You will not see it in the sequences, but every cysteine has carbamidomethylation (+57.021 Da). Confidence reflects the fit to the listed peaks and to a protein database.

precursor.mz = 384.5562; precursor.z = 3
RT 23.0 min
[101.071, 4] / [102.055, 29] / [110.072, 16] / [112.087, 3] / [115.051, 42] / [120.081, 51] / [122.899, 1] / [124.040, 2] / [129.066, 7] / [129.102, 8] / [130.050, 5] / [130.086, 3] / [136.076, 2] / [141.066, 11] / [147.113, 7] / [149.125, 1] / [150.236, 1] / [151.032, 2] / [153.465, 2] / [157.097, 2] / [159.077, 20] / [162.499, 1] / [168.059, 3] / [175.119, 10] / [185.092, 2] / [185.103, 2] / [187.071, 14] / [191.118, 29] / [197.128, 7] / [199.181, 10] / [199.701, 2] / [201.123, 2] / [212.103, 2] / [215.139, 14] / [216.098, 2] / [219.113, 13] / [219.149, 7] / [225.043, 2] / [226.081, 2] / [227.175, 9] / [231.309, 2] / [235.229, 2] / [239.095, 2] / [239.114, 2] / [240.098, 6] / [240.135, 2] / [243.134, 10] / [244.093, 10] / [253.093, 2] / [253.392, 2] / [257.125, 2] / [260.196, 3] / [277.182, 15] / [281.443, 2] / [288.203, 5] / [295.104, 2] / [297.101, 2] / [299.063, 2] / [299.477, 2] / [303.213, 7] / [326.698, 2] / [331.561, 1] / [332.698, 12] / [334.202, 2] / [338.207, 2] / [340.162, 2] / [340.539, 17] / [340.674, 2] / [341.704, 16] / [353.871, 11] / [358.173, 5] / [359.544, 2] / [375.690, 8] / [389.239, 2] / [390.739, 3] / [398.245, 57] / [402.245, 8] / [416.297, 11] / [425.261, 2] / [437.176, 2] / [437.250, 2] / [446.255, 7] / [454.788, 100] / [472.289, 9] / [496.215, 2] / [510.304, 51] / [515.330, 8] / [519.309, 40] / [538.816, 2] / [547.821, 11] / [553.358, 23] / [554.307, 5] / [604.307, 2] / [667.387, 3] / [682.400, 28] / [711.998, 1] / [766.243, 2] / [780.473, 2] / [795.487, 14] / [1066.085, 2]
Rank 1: GGELLEHIRK
Certainty: confident, 99%
Elemental formula: C50H86N16O15
Bond coverage: 9 of 9
Protein match: Ribosomal protein S6 kinase alpha-4 (RPS6KA4, O75676)
Residues: 488-497
Taxon: Homo sapiens
Neutral mass: 1150.647 Da
Peak identities: E immonium at 102.055, H immonium at 110.072, R-NH3 immonium at 112.087, b2 at 115.051, y1-H2O at 129.102, y1-NH3 at 130.086, y1 at 147.113, GE-CO internal at 159.077, GE internal at 187.071, LL-CO internal at 199.181, EL-CO internal at 215.139, a3 at 216.098, b3-H2O at 226.081, LL internal at 227.175, EL internal at 243.134, b3 at 244.093, y4++ at 277.182, y2 at 303.213, y5-H2O++ at 332.698, y5++ at 341.704, y6-H2O++ at 389.239, y6++ at 398.245, y3 at 416.297, y7++ at 454.788, y8-H2O++ at 510.304, y8++ at 519.309, y9-H2O++ at 538.816, y9++ at 547.821, y4 at 553.358, y5 at 682.400, y6 at 795.487

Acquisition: The sample under study is from Homo sapiens. Recorded for this sample: strain: U2OS; material: cells; method: Q Exactive HF; fraction: F3. Protease used: trypsin. The peptide ions were fragmented by HCD.